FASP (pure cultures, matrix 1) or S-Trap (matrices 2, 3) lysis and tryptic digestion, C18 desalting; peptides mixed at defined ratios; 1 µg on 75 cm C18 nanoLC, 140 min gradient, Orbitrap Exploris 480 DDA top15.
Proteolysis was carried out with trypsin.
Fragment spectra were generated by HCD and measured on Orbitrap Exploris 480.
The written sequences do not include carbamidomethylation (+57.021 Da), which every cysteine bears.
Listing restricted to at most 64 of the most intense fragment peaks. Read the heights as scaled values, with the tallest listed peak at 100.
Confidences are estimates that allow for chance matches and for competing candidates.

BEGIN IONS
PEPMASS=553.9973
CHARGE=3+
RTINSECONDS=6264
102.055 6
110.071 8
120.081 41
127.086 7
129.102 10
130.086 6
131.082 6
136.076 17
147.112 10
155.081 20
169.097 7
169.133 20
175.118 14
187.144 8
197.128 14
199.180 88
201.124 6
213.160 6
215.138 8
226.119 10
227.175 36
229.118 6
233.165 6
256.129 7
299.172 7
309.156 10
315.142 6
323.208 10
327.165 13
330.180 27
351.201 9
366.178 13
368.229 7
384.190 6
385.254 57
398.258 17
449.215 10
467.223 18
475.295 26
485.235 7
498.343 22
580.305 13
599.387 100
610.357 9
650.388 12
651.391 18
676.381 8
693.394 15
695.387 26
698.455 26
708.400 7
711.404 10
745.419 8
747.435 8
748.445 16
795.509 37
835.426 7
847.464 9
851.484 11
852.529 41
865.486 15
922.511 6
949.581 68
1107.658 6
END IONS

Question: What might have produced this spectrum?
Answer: LITGPAGTPGPVTLPIR
Est. probability: 99%
Competing matches: n/a

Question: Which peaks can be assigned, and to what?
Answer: 175.118 y1; 385.254 y3; 498.343 y4; 599.387 y5; 698.455 y6; 795.509 y7; 398.258 y7^2+; 852.529 y8; 949.581 y9; 475.295 y9^2+; 1107.658 y11; 227.175 b2; 610.357 b7; 711.404 b8; 865.486 b10; 368.229 y3-17; 708.400 y15-18^2+; 693.394 b8-18; 847.464 b10-18; 199.180 a2; 127.086 int GP-28; 155.081 int GP; 169.097 int PA; 169.133 int PV-28; 187.144 int IT-28; 197.128 int PV; 201.124 int VT; 215.138 int IT; 226.119 int GPA; 256.129 int TGP; 327.165 int TGPA; 351.201 int PGPV

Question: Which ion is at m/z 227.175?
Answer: The peak at m/z 227.175 is assigned to b2, which represents the first 2 residues (LI), charge 1+.

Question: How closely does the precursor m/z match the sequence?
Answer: Compared with the calculated m/z (553.9979), the error amounts to -1.1 ppm.